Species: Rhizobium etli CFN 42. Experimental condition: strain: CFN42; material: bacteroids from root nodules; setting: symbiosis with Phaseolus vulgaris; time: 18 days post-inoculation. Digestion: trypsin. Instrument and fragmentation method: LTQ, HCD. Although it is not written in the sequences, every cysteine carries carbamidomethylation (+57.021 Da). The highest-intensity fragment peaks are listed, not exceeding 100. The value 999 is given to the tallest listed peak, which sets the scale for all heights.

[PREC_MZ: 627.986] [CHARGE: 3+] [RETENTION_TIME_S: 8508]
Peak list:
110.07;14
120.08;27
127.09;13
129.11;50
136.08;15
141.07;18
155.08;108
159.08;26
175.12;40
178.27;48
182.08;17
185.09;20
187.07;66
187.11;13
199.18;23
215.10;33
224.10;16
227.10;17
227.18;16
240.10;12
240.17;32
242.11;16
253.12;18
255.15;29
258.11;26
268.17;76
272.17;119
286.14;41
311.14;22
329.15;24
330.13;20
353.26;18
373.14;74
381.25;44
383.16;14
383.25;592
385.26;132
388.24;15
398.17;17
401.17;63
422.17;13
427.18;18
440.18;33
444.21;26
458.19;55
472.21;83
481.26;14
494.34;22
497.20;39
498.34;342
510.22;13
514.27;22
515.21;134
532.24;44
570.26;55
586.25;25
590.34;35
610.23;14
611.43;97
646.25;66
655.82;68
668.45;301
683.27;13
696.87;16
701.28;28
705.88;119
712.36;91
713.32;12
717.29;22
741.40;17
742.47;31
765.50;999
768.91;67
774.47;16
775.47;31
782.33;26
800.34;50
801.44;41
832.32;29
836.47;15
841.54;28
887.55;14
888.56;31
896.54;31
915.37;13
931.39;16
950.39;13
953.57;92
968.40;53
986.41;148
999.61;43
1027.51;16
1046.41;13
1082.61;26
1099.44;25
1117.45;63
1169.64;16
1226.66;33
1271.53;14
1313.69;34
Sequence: ADVDAPSGSEGMPGIIIPR
ID confidence: 99%
Share of listed intensity explained: 75%
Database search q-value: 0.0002
Order not shown by the fragments: A1-D2
Peak labels:
127.09,int PG-CO
155.08,int PG
159.08,a(2)
175.12,y(1)
185.09,int PS
187.07,b(2)
187.11,int DV-CO
199.18,int II-CO
215.10,int DV
224.10,int PSG-H2O
227.18,int II
242.11,int PSG
255.15,y(2)-NH3
268.17,int PGI
272.17,y(2)
286.14,b(3)
329.15,int PSGS
330.13,int DVD
381.25,int PGII
383.16,b(4)-H2O
383.25,y(7) 2+
385.26,y(3)
401.17,b(4)
444.21,a(5)
458.19,int PSGSE
472.21,b(5)
494.34,int PGIII
498.34,y(4)
515.21,int PSGSEG
611.43,y(5)
668.45,y(6)
696.87,y(14)-H2O 2+
705.88,y(14) 2+
713.32,b(8)
741.40,y(15) 2+
765.50,y(7)
782.33,b(9)-H2O
800.34,b(9)
896.54,y(8)
953.57,y(9)
968.40,b(11)-H2O
986.41,b(11)
1082.61,y(10)
1099.44,b(12)-H2O
1117.45,b(12)
1169.64,y(11)
1226.66,y(12)
1271.53,b(14)
1313.69,y(13)